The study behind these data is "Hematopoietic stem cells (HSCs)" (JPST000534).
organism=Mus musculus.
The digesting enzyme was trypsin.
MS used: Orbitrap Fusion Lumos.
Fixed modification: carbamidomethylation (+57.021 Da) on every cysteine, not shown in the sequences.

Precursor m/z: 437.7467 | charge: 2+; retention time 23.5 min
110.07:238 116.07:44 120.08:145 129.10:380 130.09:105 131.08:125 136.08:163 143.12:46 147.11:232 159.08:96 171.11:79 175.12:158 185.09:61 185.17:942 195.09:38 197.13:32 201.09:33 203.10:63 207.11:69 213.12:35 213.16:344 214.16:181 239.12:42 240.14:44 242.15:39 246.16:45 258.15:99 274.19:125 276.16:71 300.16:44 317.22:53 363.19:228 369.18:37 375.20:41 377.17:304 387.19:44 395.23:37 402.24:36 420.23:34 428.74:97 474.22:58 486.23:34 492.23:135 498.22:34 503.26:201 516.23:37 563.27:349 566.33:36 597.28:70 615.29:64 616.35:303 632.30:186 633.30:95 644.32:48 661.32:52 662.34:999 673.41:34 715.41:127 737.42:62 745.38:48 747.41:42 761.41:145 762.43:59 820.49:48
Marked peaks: y1-H2O at 129.10; y1-NH3 at 130.09; int. VA-CO at 143.12; y1 at 147.11; int. VA at 171.11; a2 at 185.17; int. AE at 201.09; b2 at 213.16; y2-H2O at 258.15; y2 at 276.16; int. VAE at 300.16; y3 at 363.19; int. VAES at 387.19; y4-H2O at 474.22; y4 at 492.23; y5 at 563.27; y6-H2O at 644.32; y6 at 662.34; y7 at 761.41
Likeliest peptide: LVVAESEK
Confidence: 99%
Chemical formula: C38H67N9O14 | Theoretical neutral mass: 873.4807 Da | Precursor mass error: -2.2 ppm | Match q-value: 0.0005 | From protein: Nuclear mitotic apparatus protein 1 (Numa1, E9Q7G0) | Protein positions: 1250-1257 | Precursor neutral mass: 873.479 Da | Stretches of unproven order: none